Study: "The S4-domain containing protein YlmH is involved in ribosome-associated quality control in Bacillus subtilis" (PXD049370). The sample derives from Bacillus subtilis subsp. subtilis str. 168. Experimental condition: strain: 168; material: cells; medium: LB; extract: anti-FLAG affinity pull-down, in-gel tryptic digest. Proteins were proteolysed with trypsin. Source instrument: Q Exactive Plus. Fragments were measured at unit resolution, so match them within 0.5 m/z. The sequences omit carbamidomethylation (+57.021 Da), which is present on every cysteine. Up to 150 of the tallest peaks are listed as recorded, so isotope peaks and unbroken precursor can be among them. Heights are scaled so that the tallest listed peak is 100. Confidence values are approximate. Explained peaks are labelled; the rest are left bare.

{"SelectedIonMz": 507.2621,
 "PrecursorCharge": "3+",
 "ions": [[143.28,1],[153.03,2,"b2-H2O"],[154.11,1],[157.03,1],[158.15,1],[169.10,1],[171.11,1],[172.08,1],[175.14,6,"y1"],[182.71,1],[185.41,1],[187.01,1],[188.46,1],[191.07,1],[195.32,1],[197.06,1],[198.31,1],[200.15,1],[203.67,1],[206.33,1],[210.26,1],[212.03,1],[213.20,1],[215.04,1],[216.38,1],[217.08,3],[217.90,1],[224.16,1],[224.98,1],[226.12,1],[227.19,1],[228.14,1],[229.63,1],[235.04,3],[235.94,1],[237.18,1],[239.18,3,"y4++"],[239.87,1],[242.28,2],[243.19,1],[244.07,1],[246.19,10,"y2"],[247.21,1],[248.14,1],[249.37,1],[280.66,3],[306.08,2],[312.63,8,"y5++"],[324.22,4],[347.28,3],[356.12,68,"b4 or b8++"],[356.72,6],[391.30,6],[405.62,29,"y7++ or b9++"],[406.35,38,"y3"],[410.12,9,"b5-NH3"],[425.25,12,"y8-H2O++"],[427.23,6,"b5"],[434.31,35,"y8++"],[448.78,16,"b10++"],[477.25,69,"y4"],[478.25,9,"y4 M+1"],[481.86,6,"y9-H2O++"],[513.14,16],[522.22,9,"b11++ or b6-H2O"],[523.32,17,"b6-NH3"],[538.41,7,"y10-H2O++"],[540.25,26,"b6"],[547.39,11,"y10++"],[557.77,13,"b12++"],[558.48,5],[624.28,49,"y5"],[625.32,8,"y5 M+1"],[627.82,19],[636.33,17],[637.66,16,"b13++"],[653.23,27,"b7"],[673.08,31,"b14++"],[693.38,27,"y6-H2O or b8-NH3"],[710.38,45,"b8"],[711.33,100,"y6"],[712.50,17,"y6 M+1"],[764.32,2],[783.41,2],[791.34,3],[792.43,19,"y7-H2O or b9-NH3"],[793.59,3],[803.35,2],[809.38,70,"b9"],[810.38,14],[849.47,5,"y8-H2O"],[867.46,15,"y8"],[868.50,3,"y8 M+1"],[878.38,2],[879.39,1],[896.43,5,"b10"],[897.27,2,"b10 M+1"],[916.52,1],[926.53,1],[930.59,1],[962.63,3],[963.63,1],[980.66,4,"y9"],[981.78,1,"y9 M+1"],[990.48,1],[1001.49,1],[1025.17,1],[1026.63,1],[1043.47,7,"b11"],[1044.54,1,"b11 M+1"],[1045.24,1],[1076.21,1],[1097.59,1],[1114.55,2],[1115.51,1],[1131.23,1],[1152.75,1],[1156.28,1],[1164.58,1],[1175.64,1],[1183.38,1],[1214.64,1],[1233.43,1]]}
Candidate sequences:
1) LGANAILGVSM[+15.9949]ACAR (0.99)
Molecular formula: C62H110N20O20S2
Cleavages seen: 10 of 14
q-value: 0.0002
Measured neutral mass: 1518.764 Da